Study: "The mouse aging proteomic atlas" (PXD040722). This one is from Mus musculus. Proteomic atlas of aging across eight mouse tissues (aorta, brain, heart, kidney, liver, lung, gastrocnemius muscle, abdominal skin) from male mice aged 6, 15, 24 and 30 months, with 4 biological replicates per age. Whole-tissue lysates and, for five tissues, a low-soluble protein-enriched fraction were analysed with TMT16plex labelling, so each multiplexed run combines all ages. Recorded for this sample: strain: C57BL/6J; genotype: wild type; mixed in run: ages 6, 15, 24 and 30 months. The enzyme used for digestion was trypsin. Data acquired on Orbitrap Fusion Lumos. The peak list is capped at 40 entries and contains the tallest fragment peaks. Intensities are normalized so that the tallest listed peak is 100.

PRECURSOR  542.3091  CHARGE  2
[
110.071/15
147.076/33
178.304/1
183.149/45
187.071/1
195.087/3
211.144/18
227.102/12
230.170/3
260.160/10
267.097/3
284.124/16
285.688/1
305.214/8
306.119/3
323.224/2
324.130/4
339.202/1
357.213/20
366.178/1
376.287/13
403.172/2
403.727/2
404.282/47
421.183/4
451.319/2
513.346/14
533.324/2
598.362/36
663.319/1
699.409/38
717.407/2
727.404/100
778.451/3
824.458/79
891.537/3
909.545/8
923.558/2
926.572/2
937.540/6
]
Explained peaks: 110.071 -> immonium H, 147.076 -> y(1), 183.149 -> internal-PI-CO, 187.071 -> internal-GE, 195.087 -> internal-HG, 211.144 -> internal-PI, 227.102 -> internal-EP, 260.160 -> y(2), 284.124 -> internal-GEP, 305.214 -> cleaved tag, 306.119 -> internal-HGE-H2O, 324.130 -> internal-HGE, 339.202 -> y(3)-H2O, 357.213 -> y(3), 376.287 -> a(1), 403.727 -> b(5)-H2O^2, 404.282 -> b(1), 421.183 -> internal-HGEP, 513.346 -> a(2), 598.362 -> b(3), 699.409 -> a(4), 727.404 -> b(4), 824.458 -> b(5), 909.545 -> a(6), 937.540 -> b(6)
Match: (tmtpro)-VHGEPIQ (high, 95%)
Calculated monoisotopic mass: 1082.6045 Da
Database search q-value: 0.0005
Protein's organism: Mus musculus
Measured neutral mass: 1082.604 Da